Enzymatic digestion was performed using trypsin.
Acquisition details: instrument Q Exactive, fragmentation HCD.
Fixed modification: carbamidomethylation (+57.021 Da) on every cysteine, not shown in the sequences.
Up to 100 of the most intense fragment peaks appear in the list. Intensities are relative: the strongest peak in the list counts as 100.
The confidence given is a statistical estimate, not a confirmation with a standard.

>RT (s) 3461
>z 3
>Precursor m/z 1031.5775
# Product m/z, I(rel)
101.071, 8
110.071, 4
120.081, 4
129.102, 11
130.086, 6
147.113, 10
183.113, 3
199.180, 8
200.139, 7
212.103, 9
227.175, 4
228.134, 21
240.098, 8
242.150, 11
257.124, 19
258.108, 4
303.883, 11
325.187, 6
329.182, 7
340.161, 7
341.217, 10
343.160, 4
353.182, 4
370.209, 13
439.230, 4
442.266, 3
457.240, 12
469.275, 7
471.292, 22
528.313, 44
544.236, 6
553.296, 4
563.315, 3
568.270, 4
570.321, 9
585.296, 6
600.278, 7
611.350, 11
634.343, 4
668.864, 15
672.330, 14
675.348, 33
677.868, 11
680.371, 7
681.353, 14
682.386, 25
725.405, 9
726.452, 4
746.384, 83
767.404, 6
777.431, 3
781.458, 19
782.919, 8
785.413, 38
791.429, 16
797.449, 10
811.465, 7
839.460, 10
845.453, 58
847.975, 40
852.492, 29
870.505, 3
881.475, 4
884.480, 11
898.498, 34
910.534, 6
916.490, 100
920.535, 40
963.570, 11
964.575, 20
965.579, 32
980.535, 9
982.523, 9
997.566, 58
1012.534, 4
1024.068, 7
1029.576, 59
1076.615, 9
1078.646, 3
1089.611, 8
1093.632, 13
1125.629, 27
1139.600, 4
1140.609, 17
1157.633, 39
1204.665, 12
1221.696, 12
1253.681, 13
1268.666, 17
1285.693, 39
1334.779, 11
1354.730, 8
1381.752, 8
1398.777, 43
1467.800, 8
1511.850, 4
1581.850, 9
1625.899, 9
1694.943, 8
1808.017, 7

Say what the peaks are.
147.113 [y1] | 471.292 [y4] | 528.313 [y5] | 675.348 [y6] | 746.384 [y7] | 845.453 [y8] | 916.490 [y9] | 1029.576 [y10] | 1157.633 [y11] | 1285.693 [y12] | 1398.777 [y13] | 1511.850 [y14] | 1625.899 [y15] | 228.134 [b2] | 343.160 [b3] | 544.236 [b5] | 672.330 [b6] | 785.413 [b7] | 898.498 [b8] | 997.566 [b9] | 1125.629 [b10] | 563.315 [b10^2] | 1253.681 [b11] | 1354.730 [b12] | 677.868 [b12^2] | 1581.850 [b14] | 791.429 [b14^2] | 1694.943 [b15] | 847.975 [b15^2] | 1808.017 [b16] | 129.102 [y1-18] | 130.086 [y1-17] | 611.350 [y6-64] | 682.386 [y7-64] | 781.458 [y8-64] | 852.492 [y9-64] | 965.579 [y10-64] | 1093.632 [y11-64] | 1140.609 [y11-17] | 1221.696 [y12-64] | 1268.666 [y12-17] | 1334.779 [y13-64] | 1381.752 [y13-17] | 767.404 [b7-18] | 881.475 [b8-17] | 980.535 [b9-17] | 668.864 [b12-18^2] | 725.405 [b13-18^2] | 782.919 [b14-17^2] | 839.460 [b15-17^2] | 1024.068 [b18-17^2] | 200.139 [a2] | 870.505 [a8] | 199.180 [internal-IL-28] | 212.103 [internal-PN] | 227.175 [internal-IL] | 242.150 [internal-LQ] | 257.124 [internal-QQ] | 325.187 [internal-PNI] | 329.182 [internal-TLN] | 341.217 [internal-LVQ] | 370.209 [internal-LQQ] | 442.266 [internal-TLNI] | 457.240 [internal-VQQT] | 469.275 [internal-LVQQ] | 101.071 [Q immonium]

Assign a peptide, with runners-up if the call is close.
LNDSNKILVQQTLNILQQLAVAM(+15.99)GPNIK
Confidence in the match: 99%

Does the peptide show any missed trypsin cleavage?
1 found, after K6.

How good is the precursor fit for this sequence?
+1.4 ppm, based on a calculated m/z of 1031.5761.